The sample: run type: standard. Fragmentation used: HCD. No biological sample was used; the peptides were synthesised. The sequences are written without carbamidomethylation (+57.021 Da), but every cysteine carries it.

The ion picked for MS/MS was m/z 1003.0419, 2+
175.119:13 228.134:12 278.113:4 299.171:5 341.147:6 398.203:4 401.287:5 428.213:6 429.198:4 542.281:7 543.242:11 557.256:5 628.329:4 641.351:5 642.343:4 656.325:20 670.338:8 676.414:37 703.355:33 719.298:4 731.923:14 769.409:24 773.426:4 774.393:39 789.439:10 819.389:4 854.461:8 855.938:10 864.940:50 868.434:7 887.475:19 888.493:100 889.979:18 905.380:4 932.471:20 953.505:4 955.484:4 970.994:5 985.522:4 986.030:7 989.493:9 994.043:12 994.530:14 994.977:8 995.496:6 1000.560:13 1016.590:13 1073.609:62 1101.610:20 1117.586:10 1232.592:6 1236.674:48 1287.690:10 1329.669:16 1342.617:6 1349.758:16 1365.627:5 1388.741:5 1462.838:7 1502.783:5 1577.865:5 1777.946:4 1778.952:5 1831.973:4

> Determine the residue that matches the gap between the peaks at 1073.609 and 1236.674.
The gap is 163.065, which matches tyrosine (Y), residue mass 163.063.

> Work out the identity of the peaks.
175.119 y1, 401.287 y3, 676.414 y6, 888.493 y8, 1016.590 y9, 1073.609 y10, 1236.674 y11, 1349.758 y12, 1462.838 y13, 731.923 y13 2+, 1577.865 y14, 789.439 y14 2+, 1777.946 y16, 953.505 y17 2+, 228.134 b2, 299.171 b3, 428.213 b4, 543.242 b5, 656.325 b6, 769.409 b7, 932.471 b8, 989.493 b9, 1117.586 b10, 1329.669 b12, 773.426 y7-H2O, 628.329 a6, 994.043 p-H2O 2+, 994.530 p-NH3 2+, 341.147 internal PDGA, 398.203 internal GKPD, 429.198 internal AEDL, 1778.952 y16 13C

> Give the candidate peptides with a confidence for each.
VQAEDLLYGKPDGAFLIR 99%

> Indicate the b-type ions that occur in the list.
b2, b3, b4, b5, b6, b7, b8, b9, b10 and b12.

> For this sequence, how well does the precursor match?
The error is +0.6 ppm relative to the theoretical m/z of 1003.0413.